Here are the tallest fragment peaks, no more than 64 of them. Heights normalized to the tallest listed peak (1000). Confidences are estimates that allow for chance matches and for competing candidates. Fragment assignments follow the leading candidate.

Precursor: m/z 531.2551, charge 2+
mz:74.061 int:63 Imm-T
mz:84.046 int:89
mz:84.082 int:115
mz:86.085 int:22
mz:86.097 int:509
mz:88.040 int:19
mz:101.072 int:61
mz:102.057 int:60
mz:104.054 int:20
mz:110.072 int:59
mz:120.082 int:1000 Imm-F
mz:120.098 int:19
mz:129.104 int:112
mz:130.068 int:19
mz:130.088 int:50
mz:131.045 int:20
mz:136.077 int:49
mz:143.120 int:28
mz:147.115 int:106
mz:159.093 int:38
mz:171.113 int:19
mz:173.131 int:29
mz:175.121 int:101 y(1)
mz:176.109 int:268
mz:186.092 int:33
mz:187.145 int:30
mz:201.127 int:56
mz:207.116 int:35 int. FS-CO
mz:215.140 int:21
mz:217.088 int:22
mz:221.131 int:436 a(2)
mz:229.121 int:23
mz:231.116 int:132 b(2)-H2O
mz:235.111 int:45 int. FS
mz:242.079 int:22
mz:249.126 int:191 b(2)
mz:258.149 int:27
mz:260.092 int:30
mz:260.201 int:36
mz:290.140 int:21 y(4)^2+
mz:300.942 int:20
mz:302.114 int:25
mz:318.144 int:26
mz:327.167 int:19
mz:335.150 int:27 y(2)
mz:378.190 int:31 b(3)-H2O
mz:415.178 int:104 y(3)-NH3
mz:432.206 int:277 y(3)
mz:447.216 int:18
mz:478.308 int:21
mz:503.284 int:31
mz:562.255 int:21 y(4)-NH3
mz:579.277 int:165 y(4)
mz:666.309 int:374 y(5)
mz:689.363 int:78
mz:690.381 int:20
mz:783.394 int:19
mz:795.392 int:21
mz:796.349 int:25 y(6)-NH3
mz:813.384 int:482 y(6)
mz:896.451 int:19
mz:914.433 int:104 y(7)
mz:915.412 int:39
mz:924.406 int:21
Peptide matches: {"FTFSFPC[Carbamidomethyl]R": "99%"}
Modifications: carbamidomethylation on C7; Precursor mass error: +14.7 ppm; Explained intensity: 60%; Cleavage: one end was not made by the enzyme; Order taken from the database: none

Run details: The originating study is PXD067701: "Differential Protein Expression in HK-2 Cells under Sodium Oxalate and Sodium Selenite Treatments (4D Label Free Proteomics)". Organism of origin: Homo sapiens. Urea lysis, FASP trypsin digestion; nanoLC (EASY nLC 1200, 30 cm C18, 150 min gradient) on Q Exactive HF-X, data-dependent acquisition, HCD top 60. Sample conditions: strain: HK-2; material: cells. The protease here was trypsin. Fragmentation type: HCD.